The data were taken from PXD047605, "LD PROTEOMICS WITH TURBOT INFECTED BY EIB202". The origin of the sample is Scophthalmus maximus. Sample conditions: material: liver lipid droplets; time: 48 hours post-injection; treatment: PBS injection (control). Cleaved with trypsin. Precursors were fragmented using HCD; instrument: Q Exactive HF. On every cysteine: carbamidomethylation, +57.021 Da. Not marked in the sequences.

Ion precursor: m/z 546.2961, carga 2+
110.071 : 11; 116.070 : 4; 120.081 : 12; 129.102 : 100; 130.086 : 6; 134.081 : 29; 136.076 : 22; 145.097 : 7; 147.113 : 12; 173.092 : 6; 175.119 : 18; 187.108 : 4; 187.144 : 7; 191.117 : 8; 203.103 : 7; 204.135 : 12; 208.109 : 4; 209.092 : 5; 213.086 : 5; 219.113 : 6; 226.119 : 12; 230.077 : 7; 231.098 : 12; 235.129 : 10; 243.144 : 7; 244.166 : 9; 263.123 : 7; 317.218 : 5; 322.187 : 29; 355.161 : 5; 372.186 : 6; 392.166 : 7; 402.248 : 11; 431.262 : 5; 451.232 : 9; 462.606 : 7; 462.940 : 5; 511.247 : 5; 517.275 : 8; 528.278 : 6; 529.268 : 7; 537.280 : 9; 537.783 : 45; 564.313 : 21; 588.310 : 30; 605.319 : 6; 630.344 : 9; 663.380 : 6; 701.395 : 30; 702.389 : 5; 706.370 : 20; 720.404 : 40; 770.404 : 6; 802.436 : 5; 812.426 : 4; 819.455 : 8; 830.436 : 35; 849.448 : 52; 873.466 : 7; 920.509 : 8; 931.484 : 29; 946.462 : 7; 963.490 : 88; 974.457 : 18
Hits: {"KNEGVIEFR": "99%"}
Elemental formula: C48H78N14O15; Precursor error: +0.5 ppm; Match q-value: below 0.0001; Residues the ladder does not order: none
Peak assignments: 120.081 (F immonium), 175.119 (y1+), 226.119 (b2-NH3+), 243.144 (b2+), 322.187 (y2+), 355.161 (b3-NH3+), 372.186 (b3+), 451.232 (y3+), 511.247 (b5-NH3+), 528.278 (b5+), 537.783 (precursor-NH3++), 564.313 (y4+), 663.380 (y5+), 702.389 (y6-H2O+), 720.404 (y6+), 770.404 (b7+), 849.448 (y7+), 946.462 (y8-NH3+), 963.490 (y8+)